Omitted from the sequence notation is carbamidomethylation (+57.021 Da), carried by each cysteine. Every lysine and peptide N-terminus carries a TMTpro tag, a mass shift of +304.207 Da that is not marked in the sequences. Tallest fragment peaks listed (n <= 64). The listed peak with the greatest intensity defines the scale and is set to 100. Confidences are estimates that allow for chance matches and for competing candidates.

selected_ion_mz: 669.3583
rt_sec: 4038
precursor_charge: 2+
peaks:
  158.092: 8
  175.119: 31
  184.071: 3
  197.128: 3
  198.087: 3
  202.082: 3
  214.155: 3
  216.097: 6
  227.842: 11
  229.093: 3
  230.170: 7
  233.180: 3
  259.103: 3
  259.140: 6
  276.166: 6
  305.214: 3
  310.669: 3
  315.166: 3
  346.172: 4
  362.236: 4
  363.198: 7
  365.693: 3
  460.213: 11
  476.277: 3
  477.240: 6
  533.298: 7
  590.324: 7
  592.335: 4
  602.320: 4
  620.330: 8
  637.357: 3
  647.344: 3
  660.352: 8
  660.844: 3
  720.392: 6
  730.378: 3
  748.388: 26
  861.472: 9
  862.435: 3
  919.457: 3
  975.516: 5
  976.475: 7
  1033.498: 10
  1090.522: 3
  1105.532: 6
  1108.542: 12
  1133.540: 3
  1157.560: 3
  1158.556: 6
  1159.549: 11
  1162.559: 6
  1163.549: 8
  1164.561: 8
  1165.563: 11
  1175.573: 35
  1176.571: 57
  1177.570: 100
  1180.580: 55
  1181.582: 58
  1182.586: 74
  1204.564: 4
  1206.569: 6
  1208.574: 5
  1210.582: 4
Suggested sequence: GGGGSQINSTR
Confidence: 99%
Also possible: -
Mods: only the fixed ones; Elemental formula: C47[13C]7H93N17[15N]2O20; Precursor error: +0.0 ppm; Intensity explained: 28%; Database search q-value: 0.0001; Taxon: Homo sapiens; Neutral mass: 1336.702 Da; Order not fixed by the main ion series: none
Labelled peaks: 175.119 = y1, 748.388 = b6, 460.213 = y4-NH3, 861.472 = b7, 158.092 = y1-NH3, 620.330 = b5, 660.352 = parent-H2O++, 533.298 = b4, 363.198 = y3, 590.324 = y5, 976.475 = y10, 259.140 = y2-NH3, 276.166 = y2, 720.392 = a6, 477.240 = y4, 975.516 = b8, 362.236 = b1, 602.320 = b5-H2O, 346.172 = y3-NH3, 592.335 = a5, 305.214 = tag ion, 660.844 = parent-NH3++, 184.071 = int. GGS-H2O, 259.103 = int. GGGS, 862.435 = y8, 730.378 = b6-H2O, 919.457 = y9, 202.082 = int. GGS, 476.277 = b3, 315.166 = int. INS

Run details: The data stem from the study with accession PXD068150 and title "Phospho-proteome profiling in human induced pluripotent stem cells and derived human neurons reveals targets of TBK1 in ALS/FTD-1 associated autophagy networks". Biological source: Homo sapiens. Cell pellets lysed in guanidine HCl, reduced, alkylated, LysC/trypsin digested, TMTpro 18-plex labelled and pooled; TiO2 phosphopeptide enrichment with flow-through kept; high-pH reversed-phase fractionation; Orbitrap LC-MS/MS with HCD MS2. The sample: method: TMTpro 18-plex, Orbitrap HCD MS2. The enzyme used for digestion was trypsin. The technique used to fragment the peptides was HCD.